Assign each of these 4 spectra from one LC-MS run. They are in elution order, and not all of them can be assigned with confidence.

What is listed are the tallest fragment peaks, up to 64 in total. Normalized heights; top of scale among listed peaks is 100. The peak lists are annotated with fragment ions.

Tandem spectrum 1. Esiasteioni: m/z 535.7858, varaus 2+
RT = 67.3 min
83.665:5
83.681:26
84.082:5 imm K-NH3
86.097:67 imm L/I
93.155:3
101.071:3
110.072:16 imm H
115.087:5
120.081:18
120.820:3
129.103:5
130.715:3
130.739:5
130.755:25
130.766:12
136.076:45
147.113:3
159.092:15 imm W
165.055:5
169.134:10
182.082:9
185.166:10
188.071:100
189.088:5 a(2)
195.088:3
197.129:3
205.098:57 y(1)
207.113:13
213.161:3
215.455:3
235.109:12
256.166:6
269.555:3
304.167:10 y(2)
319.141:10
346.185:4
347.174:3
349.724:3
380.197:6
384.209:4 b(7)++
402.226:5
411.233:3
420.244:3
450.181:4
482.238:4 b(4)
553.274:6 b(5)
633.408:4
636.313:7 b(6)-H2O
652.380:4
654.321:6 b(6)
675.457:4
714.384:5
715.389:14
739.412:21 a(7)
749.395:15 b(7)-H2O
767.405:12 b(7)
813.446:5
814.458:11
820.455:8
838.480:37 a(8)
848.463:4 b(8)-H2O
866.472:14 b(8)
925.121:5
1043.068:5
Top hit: DTHKATLVW
Chance of being right: 0.90

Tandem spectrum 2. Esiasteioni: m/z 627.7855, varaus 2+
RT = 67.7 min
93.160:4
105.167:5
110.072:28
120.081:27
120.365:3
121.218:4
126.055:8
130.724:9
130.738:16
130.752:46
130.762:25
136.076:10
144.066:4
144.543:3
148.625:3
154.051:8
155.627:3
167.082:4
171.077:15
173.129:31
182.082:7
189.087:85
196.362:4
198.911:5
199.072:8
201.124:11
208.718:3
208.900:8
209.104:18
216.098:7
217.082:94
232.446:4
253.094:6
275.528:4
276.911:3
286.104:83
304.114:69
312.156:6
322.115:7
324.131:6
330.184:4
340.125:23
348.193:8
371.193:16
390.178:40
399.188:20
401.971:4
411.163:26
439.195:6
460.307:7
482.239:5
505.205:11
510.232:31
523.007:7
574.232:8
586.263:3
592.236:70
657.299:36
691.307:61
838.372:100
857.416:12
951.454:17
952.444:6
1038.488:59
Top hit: none found

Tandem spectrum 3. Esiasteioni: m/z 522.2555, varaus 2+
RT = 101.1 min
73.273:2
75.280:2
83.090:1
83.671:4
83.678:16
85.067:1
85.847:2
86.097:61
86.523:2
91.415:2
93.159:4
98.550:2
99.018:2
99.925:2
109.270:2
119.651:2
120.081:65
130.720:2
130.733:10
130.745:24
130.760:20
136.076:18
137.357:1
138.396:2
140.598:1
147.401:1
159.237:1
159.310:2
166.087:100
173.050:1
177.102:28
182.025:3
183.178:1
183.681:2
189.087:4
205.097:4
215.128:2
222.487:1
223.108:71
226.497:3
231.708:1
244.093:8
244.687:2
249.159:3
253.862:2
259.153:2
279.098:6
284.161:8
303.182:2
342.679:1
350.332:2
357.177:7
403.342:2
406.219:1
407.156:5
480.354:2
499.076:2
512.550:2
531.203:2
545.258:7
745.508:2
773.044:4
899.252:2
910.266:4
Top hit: no peptide assigned

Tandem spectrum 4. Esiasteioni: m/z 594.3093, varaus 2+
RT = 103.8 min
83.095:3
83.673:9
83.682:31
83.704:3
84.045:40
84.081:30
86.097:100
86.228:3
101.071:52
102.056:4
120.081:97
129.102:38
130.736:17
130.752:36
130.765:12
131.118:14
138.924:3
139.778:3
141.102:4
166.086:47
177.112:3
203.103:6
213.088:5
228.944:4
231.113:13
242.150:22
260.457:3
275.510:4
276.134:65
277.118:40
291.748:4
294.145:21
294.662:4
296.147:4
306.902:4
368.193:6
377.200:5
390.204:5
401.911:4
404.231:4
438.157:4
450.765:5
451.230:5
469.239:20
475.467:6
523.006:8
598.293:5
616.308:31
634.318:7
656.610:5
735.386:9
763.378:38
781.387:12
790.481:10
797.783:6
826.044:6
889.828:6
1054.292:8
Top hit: no reliable match

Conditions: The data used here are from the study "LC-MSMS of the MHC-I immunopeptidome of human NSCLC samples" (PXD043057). Organism of origin: Homo sapiens. Sample conditions: material: lung tumor tissue; clinical group: non-small cell lung carcinoma; extract: MHC class I immunoprecipitation (W6/32), eluted peptides. Keep in mind that nobody digested this sample with a protease before measuring it. The data come from orbitrap.